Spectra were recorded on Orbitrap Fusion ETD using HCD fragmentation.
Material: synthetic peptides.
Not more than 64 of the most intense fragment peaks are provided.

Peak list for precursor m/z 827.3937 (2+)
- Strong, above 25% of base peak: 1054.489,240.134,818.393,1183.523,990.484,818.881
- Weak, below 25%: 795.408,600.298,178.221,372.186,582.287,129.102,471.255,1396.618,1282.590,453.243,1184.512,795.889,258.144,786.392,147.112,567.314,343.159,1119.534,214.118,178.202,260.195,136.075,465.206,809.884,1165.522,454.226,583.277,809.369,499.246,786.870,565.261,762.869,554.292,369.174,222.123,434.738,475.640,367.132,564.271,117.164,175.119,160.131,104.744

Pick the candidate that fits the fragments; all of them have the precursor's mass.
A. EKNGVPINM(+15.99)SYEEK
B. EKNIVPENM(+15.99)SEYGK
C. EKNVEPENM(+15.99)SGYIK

C, peptide EKNVEPENM(+15.99)SGYIK.

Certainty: 0.99
Explained peaks: 1054.489 is y9, 240.134 is b2-18, 818.393 is precursor-18(2+), 1183.523 is y10, 990.484 is y9-64, 818.881 is precursor-17(2+), 600.298 is b5, 372.186 is b3, 582.287 is b5-18, 129.102 is y1-18, 471.255 is b4, 1396.618 is y12, 1282.590 is y11, 453.243 is b4-18, 1184.512 is y10+i, 258.144 is b2, 147.112 is y1, 567.314 is y5, 343.159 is int NVE, 1119.534 is y10-64, 214.118 is int NV, 260.195 is y2, 136.075 is imm(Y), 1165.522 is y10-18, 454.226 is b4-17, 583.277 is b5-17, 809.369 is b7-17, 762.869 is y13(2+)